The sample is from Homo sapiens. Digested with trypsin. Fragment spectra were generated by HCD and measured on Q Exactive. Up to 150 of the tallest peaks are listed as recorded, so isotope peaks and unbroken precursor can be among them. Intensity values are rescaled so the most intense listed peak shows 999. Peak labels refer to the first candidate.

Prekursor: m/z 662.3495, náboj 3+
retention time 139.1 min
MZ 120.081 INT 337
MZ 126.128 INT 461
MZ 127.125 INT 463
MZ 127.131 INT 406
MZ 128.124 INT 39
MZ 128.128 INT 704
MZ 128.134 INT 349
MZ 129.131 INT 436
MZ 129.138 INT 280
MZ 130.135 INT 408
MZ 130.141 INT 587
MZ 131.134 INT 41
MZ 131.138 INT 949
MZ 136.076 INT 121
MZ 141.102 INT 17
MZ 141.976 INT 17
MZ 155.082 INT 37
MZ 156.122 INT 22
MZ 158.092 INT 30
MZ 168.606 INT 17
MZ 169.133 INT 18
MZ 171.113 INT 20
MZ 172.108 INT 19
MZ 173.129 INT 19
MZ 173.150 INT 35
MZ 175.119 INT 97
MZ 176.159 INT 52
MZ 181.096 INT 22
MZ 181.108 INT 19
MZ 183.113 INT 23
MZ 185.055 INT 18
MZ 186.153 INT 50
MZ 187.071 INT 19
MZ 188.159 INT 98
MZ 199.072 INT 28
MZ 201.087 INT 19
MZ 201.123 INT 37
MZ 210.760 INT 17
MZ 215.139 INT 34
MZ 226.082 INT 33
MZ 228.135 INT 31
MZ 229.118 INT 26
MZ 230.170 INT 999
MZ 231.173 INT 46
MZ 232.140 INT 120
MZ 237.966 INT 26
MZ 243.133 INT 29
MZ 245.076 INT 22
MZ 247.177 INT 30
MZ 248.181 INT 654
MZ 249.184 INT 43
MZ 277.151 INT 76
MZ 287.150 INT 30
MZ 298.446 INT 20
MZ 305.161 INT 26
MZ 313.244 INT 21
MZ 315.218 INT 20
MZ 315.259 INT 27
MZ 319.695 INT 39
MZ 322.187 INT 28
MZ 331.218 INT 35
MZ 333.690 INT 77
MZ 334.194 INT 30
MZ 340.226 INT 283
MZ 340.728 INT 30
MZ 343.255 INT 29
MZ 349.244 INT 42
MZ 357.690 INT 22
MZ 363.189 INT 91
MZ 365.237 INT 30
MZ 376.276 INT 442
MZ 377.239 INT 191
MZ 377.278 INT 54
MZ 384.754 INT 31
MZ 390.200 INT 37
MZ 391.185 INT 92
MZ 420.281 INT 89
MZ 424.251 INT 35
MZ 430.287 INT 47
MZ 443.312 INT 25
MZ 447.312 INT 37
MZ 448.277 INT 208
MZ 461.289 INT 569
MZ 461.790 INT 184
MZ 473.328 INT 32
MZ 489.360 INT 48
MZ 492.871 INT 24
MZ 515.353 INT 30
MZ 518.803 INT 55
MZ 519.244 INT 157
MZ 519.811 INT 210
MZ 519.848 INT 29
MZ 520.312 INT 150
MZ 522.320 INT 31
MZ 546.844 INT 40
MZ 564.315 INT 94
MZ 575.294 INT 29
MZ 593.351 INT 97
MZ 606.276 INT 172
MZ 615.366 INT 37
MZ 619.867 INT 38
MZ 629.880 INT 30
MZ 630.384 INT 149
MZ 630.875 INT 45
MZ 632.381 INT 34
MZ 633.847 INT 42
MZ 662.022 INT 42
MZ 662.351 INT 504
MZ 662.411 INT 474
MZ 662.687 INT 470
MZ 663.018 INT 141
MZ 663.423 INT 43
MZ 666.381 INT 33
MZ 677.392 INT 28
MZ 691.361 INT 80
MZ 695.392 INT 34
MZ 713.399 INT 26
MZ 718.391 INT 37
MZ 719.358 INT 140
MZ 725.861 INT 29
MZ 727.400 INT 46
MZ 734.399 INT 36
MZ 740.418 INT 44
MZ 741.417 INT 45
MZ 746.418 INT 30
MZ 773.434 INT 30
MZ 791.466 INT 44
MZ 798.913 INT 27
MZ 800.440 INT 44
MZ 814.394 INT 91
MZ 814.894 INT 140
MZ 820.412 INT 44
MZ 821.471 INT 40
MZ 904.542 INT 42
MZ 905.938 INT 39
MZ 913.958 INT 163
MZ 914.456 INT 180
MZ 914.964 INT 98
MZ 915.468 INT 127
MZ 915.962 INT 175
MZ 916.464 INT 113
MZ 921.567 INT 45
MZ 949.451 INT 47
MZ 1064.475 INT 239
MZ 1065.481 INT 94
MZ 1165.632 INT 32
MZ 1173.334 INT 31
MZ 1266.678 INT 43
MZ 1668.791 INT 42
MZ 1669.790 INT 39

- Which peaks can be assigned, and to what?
  120.081 (F immonium) | 126.128 (reporter) | 127.125 (reporter) | 127.131 (reporter) | 128.124 (reporter) | 128.128 (reporter) | 128.134 (reporter) | 129.131 (reporter) | 129.138 (reporter) | 130.135 (reporter) | 130.141 (reporter) | 131.134 (reporter) | 131.138 (reporter) | 230.170 (cleaved tag) | 231.173 (cleaved tag isotope) | 340.226 (y3++) | 340.728 (y3++ isotope) | 376.276 (y1) | 377.278 (y1 isotope) | 390.200 (b1) | 461.289 (y5++) | 461.790 (y5++ isotope) | 515.353 (y2-NH3) | 518.803 (y6++) | 519.244 (b2) | 606.276 (b3) | 633.847 (y8++) | 662.351 (p+++) | 662.687 (p+++ isotope) | 663.018 (p+++ 2nd isotope) | 691.361 (a4) | 719.358 (b4) | 791.466 (y4-NH3) | 820.412 (b5) | 904.542 (y5-NH3) | 921.567 (y5) | 949.451 (b6) | 1064.475 (b7) | 1065.481 (b7 isotope) | 1165.632 (y7) | 1266.678 (y8)

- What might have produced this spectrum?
  [TMT6plex]-C[Carbamidomethyl]Q[Deamidated]SLTEDLEFRK[TMT6plex] (99%)

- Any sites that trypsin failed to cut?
  Missed cleavage count: 1; located after R11.

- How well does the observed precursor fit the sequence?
  Theoretical m/z 662.3520; mass error -3.8 ppm.

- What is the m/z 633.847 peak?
  The ion at m/z 633.847 is y8++, corresponding to the last 8 residues (TEDLEFRK), charge 2+.

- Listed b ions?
  b1, b2, b3, b4, b5, b6 and b7.